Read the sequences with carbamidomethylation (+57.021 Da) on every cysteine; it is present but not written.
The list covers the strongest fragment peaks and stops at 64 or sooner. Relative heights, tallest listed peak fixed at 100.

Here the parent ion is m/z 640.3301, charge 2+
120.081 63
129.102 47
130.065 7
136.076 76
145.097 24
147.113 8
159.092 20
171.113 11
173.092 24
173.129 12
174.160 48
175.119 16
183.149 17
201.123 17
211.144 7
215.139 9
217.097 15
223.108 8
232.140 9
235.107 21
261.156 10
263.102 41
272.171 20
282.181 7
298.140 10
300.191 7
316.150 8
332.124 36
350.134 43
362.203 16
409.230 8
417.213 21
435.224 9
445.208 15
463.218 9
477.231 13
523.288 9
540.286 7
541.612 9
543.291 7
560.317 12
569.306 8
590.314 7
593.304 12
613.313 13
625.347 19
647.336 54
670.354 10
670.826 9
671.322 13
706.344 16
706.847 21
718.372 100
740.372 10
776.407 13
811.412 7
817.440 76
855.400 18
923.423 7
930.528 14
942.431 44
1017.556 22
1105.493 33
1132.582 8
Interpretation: FDSLVAGLDTNK
Match confidence: 99%
Theoretical neutral mass: 1278.6456 Da; Precursor mass error: +0.1 ppm; Matched intensity: 52%; Precursor neutral mass: 1278.646 Da
Peaks accounted for: 147.113 -> y(1), 261.156 -> y(2), 362.203 -> y(3), 477.231 -> y(4), 590.314 -> y(5), 647.336 -> y(6), 718.372 -> y(7), 817.440 -> y(8), 930.528 -> y(9), 1017.556 -> y(10), 1132.582 -> y(11), 263.102 -> b(2), 350.134 -> b(3), 463.218 -> b(4), 129.102 -> y(1)-18, 332.124 -> b(3)-18, 445.208 -> b(4)-18, 235.107 -> a(2), 435.224 -> a(4), 171.113 -> internal VA, 173.129 -> internal SL-28, 201.123 -> internal SL, 282.181 -> internal SLV-18, 298.140 -> internal DSL-18, 300.191 -> internal SLV, 316.150 -> internal DSL, 120.081 -> F immonium

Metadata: The proteins had been digested by trypsin. The spectra were recorded on Q Exactive HF.